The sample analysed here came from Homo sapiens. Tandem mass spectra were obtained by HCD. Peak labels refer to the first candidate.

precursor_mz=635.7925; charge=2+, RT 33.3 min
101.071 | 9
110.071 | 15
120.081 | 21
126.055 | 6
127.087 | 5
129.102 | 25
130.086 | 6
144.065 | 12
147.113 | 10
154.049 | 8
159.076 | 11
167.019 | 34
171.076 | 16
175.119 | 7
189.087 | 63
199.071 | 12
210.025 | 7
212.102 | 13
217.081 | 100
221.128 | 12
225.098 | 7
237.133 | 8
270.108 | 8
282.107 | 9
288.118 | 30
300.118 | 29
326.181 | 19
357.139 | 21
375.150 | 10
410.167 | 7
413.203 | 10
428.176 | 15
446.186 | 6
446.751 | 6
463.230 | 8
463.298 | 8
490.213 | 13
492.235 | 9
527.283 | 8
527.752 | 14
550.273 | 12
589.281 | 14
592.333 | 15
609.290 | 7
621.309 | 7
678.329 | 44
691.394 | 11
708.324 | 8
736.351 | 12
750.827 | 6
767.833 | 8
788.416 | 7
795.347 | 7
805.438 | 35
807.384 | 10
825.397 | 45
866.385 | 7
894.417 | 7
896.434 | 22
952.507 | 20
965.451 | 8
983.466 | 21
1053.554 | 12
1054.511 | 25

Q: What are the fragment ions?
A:
| m/z | ion |
|---|---|
| 326.181 | y_3 |
| 550.273 | y_5 |
| 621.309 | y_6 |
| 678.329 | y_7 |
| 825.397 | y_8 |
| 413.203 | y_8 2+ |
| 896.434 | y_9 |
| 983.466 | y_10 |
| 492.235 | y_10 2+ |
| 1054.511 | y_11 |
| 527.752 | y_11 2+ |
| 217.081 | b_2 |
| 288.118 | b_3 |
| 375.150 | b_4 |
| 446.186 | b_5 |
| 807.384 | y_8-H2O |
| 965.451 | y_10-H2O |
| 199.071 | b_2-H2O |
| 270.108 | b_3-H2O |
| 357.139 | b_4-H2O |
| 428.176 | b_5-H2O |
| 189.087 | a_2 |
| 159.076 | int. AS |
| 225.098 | int. SH |
| 237.133 | int. HV |
| 110.071 | immonium H |
| 120.081 | immonium F |

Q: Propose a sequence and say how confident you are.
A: SEASAFGASHHVA [0.99]

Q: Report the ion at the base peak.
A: m/z 217.081, ion b_2, the first 2 residues (SE), charge 1+.

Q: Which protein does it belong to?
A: Ras-related protein R-Ras (RRAS, P10301), residues 155 to 167.

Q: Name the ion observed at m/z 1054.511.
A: Identity of m/z 1054.511: y_11 - the last 11 residues (ASAFGASHHVA), charge 1+.